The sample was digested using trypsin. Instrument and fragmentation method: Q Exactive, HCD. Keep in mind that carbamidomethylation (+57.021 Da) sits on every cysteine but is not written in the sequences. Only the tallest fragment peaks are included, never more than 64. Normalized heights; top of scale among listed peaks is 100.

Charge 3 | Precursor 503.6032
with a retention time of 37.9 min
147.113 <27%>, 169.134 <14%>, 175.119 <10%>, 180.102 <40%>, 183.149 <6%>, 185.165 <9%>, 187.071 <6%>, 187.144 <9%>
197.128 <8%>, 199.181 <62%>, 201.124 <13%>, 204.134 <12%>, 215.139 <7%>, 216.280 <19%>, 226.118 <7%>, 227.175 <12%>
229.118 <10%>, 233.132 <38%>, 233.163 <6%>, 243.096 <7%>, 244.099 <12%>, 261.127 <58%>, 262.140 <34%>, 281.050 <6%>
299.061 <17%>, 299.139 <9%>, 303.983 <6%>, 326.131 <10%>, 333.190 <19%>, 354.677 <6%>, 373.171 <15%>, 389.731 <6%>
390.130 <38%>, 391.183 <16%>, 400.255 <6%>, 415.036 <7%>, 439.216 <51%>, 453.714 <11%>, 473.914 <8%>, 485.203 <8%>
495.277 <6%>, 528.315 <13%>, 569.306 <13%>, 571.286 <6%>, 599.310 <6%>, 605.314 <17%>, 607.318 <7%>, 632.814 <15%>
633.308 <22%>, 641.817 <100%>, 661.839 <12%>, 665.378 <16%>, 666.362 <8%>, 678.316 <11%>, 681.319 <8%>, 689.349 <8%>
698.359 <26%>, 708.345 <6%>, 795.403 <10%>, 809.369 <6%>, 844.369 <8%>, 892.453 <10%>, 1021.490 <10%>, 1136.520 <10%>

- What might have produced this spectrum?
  {"LITREYQTIEDK": "very strong"}

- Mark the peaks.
  y10(2+) = 641.817, a2 = 199.181, y2 = 262.140, y1 = 147.113, y11(2+) = 698.359, y10-NH3(2+) = 633.308, y5 = 605.314, y3 = 391.183, y10-H2O(2+) = 632.814, y3-H2O = 373.171, b2 = 227.175, y11-H2O(2+) = 689.349

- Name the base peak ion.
  The annotation at m/z 641.817 is y10(2+), which stands for the last 10 residues (TREYQTIEDK), charge 2+.

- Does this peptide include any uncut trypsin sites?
  Yes, 1; the enzyme did not cut after R4.

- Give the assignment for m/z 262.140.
  m/z 262.140 is assigned as y2, that is, the last 2 residues (DK), charge 1+.

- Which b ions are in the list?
  b2.